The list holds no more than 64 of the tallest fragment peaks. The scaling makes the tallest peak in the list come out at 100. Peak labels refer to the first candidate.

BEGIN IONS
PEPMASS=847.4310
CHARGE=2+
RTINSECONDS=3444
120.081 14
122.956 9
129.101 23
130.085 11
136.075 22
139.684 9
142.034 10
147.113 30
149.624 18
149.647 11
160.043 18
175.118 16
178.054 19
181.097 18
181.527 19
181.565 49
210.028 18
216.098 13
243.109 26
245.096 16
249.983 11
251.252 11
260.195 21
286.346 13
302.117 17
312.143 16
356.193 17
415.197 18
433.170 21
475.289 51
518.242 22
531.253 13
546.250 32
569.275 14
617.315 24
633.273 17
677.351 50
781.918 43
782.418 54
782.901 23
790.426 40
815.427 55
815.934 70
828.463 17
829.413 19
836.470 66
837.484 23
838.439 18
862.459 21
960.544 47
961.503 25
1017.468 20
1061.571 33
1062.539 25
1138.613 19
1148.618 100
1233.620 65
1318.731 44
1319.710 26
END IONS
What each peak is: y1+ +K 147.113, y2+ +I 260.195, y4+ +SQ 475.289, y6+ +SD 677.351, y7+ +I 790.426, y9+ +GI 960.544, y10+ +T 1061.571, y11+ +S 1148.618, y13+ +GL 1318.731, b2+ +M(ox)P 245.096, b5+ +MGL 546.250, b6+ +S 633.273, y1-H2O+ 129.101, y1-NH3+ 130.085, b2-CH4SO+ 181.097, b6-CH4SO+ 569.275, p-CH4SO++ 815.427, p-H2O++ 838.439, p-CH4SO++ isotope 815.934
Best match: M(ox)PMGLSTGIISDSQIK
Match probability: 65%
Competing matches: MPM(ox)GLSTGIISDSQIK (30%)
Protein's organism: Homo sapiens
Observed mass: 1692.847 Da

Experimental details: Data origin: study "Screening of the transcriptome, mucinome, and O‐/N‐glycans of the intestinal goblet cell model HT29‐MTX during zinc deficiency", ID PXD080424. Source species: Homo sapiens. Enzyme used for proteolysis: trypsin. Instrument used: Orbitrap Eclipse. Fragmentation used: HCD.